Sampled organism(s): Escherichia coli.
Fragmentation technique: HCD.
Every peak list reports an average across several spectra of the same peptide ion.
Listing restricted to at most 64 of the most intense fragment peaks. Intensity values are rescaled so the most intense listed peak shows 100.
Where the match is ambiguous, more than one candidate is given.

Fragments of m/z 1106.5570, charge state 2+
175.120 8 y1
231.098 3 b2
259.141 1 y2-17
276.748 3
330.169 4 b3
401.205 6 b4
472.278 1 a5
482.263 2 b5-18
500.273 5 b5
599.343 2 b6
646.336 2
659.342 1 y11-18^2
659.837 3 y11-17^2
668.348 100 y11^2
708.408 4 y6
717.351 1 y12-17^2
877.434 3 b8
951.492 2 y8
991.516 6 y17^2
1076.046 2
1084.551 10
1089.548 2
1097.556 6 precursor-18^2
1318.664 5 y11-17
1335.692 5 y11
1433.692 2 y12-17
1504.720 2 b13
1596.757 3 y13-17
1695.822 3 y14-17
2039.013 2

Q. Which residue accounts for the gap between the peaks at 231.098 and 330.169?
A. That is a gap of 99.071, so it matches valine (V) (residue mass 99.068).

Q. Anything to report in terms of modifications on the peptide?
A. No, none.

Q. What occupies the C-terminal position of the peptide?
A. Arginine, i.e. R.

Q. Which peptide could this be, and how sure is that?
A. {"TEVAVVYDPMRNELFTATR": 0.99}

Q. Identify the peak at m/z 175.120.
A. The ion observed at m/z 175.120 is y1. It represents the last residue (R), charge 1+.